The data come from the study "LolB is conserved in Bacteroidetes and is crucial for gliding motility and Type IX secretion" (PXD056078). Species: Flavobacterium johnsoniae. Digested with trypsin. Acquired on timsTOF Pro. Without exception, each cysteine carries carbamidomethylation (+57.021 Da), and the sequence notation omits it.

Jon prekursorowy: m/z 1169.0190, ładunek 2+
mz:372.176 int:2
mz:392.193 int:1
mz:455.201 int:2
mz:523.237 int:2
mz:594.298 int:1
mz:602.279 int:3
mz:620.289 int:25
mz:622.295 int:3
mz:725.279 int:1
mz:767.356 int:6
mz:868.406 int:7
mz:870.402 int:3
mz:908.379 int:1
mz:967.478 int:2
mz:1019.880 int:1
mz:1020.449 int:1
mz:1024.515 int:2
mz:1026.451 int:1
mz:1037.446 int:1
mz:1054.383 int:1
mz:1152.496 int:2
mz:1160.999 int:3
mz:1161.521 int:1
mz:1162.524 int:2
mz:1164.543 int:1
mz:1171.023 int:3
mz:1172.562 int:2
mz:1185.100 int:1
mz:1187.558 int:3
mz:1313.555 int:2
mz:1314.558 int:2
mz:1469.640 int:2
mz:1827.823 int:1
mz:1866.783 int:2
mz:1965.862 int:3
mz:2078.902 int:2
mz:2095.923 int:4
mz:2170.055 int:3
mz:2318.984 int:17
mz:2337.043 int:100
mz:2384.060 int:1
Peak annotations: 372.176 (b3+) | 392.193 (y3+) | 523.237 (y4+) | 602.279 (b5-H2O+) | 620.289 (b5+) | 767.356 (y6+) | 868.406 (y7+) | 908.379 (b7+) | 967.478 (y8+) | 1187.558 (y10+) | 1313.555 (b10+) | 1314.558 (b10+ 13C) | 1469.640 (b12+) | 1965.862 (y16+) | 2337.043 (p+)
Putative IDs:
1. EIETFCQQNYGVTFPMMNK - 99%
Monoisotopic mass: 2336.0276 Da; Explained intensity: 72%; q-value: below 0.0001; Observed mass: 2336.023 Da; Stretches of unproven order: E1-E3, T4-F5, C6-Q7, Q8-N9, F14-P15, M17-K19